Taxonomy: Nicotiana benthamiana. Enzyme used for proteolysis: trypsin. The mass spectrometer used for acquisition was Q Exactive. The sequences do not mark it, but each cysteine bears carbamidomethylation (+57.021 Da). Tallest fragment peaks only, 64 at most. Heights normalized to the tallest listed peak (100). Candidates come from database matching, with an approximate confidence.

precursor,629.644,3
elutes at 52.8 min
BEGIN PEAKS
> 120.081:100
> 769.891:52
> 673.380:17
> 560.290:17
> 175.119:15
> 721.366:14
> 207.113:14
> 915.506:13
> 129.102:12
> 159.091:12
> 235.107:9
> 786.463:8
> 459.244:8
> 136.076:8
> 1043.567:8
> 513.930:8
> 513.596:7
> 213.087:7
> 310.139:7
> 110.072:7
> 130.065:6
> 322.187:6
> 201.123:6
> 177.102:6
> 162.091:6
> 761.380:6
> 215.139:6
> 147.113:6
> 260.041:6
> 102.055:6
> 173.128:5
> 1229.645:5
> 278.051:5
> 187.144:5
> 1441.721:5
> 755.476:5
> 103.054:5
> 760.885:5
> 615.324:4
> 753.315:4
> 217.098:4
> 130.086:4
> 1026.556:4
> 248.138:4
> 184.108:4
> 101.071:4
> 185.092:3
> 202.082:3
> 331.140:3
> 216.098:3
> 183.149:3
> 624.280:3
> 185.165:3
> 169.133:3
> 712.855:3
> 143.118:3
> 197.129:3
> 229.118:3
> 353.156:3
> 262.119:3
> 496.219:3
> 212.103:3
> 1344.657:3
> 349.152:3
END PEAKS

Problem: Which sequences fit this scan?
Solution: FSNPPDWQEILTHFR (prob. 99%)

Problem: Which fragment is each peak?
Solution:
  101.07 immonium Q
  102.06 immonium E
  110.07 immonium H
  120.08 immonium F
  159.09 immonium W
  175.12 y1
  184.11 int(NP-28)
  185.09 int(PD-28)
  187.14 int(LT-28)
  197.13 int(LT-18)
  202.08 int(SN)
  207.11 a2
  212.10 int(NP)
  213.09 int(PD)
  215.14 int(LT)
  217.10 b2-18
  235.11 b2
  310.14 int(PPD)
  322.19 y2
  331.14 b3-18
  349.15 b3
  459.24 y3
  496.22 int(PPDW)
  513.60 y12^3
  513.93 y12^3 M+1
  560.29 y4
  615.32 y9^2
  624.28 int(PPDWQ)
  673.38 y5
  712.86 y11-17^2
  721.37 y11^2
  753.32 int(PPDWQE)
  760.89 y12-18^2
  761.38 y12-17^2
  769.89 y12^2
  786.46 y6
  915.51 y7
  1043.57 y8
  1229.65 y9
  1344.66 y10
  1441.72 y11